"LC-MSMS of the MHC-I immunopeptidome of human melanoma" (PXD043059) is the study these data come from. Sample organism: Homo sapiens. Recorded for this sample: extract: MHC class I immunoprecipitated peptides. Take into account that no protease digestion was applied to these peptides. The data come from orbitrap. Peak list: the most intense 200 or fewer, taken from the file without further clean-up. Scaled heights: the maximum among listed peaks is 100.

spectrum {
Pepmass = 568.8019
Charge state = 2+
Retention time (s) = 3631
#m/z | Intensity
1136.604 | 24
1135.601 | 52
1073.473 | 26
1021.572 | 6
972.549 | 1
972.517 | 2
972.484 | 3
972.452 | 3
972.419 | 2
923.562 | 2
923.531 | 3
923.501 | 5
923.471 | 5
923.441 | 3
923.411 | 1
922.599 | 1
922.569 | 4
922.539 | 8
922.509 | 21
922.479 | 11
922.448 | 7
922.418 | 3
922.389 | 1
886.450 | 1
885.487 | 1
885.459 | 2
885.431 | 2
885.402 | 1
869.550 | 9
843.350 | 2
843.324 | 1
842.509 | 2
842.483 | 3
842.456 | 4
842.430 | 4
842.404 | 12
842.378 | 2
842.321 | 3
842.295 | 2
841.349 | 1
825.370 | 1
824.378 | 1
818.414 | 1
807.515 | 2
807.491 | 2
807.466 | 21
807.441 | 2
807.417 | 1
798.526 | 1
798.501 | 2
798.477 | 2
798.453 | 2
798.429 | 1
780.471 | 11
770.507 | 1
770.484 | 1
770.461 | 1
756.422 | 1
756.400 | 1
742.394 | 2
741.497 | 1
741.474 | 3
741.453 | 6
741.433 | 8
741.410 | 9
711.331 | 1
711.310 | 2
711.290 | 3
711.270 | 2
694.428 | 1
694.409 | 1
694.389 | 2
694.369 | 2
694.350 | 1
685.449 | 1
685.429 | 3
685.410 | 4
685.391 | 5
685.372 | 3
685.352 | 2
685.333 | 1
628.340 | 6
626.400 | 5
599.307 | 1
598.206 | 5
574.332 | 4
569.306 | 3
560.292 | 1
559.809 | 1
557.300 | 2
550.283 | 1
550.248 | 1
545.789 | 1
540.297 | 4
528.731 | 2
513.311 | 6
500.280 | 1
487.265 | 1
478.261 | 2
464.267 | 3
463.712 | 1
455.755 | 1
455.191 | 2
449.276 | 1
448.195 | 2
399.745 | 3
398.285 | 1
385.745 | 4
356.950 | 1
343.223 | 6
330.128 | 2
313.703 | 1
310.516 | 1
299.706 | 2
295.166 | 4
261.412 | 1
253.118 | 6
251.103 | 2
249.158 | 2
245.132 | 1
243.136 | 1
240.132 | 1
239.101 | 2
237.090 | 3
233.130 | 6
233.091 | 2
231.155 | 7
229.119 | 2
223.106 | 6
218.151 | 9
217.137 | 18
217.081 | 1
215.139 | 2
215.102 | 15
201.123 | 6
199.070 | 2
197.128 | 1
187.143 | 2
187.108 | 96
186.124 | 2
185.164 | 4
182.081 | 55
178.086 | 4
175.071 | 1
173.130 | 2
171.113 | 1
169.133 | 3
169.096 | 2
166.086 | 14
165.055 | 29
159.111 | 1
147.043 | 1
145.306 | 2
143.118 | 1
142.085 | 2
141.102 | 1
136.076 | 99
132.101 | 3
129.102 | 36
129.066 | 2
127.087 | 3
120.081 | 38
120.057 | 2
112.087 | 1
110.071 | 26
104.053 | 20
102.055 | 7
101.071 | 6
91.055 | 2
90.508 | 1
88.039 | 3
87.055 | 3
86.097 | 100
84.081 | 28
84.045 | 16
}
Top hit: DVDIRKDLY (prob. 0.99)
Theoretical neutral mass: 1135.5873 Da; Mass error: +1.7 ppm; Explained intensity: 41%; Bonds covered: 7 of 8; Observed mass: 1135.589 Da
What each peak is:
| m/z | ion |
|---|---|
| 84.081 | immonium K-NH3 |
| 86.097 | immonium L/I |
| 88.039 | a1 |
| 112.087 | immonium R-NH3 |
| 136.076 | immonium Y |
| 182.081 | y1 |
| 187.108 | a2 |
| 201.123 | int. DI-CO |
| 215.102 | b2 |
| 229.119 | int. DI |
| 295.166 | y2 |
| 330.128 | b3 |
| 398.285 | int. IRK |
| 478.261 | b8 2+ |
| 513.311 | int. DIRK |
| 560.292 | parent-NH3 2+ |
| 599.307 | b5 |
| 694.389 | y5 |
| 807.466 | y6 |
| 842.430 | b7 |
| 922.509 | y7 |
| 1021.572 | y8 |